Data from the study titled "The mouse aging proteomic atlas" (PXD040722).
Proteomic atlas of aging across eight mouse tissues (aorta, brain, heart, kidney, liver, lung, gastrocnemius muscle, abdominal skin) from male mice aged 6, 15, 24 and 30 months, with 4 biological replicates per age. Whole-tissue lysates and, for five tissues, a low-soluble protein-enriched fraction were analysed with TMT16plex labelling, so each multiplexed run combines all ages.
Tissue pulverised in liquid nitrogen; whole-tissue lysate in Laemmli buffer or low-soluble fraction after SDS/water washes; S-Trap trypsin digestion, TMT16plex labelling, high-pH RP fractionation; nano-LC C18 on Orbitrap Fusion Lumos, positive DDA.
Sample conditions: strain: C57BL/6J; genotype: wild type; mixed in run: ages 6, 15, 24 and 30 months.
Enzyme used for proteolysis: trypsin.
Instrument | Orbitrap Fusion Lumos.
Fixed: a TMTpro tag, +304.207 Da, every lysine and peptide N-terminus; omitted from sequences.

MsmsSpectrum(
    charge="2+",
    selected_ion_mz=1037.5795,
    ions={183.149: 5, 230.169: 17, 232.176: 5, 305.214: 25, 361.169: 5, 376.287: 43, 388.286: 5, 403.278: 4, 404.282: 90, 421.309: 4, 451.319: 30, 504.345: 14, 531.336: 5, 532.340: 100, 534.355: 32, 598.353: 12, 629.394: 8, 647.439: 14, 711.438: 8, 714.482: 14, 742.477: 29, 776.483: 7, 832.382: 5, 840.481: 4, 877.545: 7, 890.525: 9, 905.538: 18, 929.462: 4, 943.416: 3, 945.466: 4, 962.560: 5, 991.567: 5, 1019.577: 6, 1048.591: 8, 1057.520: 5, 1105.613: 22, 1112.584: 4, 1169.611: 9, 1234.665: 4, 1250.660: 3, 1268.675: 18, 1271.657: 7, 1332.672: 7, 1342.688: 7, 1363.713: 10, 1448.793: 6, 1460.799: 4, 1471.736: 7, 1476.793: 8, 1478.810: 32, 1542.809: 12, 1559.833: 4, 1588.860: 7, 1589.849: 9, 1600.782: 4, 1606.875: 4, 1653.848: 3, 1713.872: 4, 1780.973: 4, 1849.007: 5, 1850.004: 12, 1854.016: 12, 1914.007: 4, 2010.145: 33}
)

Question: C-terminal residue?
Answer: The residue is lysine (K).

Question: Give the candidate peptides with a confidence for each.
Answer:
1) VQPIYGGTNEIM[Oxidation]K (near certain, 99%)

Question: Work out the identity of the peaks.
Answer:
  305.214 cleaved tag
  376.287 a1
  404.282 b1
  451.319 y1
  504.345 a2
  532.340 b2
  534.355 y2-CH4SO
  598.353 y2
  629.394 b3
  647.439 y3-CH4SO
  711.438 y3
  714.482 a4
  742.477 b4
  776.483 y4-CH4SO
  840.481 y4
  877.545 a5
  890.525 y5-CH4SO
  905.538 b5
  962.560 b6
  991.567 y6-CH4SO
  1019.577 b7
  1048.591 y7-CH4SO
  1105.613 y8-CH4SO
  1112.584 y7
  1169.611 y8
  1234.665 b9
  1268.675 y9-CH4SO
  1332.672 y9
  1363.713 b10
  1448.793 a11
  1476.793 b11
  1478.810 y11-CH4SO
  1542.809 y11
  1559.833 b12-CH4SO
  1606.875 y12-CH4SO
  1653.848 y12-NH3

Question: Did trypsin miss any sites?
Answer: It has none.

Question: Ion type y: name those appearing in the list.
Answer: y1, y2, y3, y4, y7, y8, y9 and y11.

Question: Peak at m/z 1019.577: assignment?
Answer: m/z 1019.577 is due to b7, that is, the first 7 residues (VQPIYGG), charge 1+.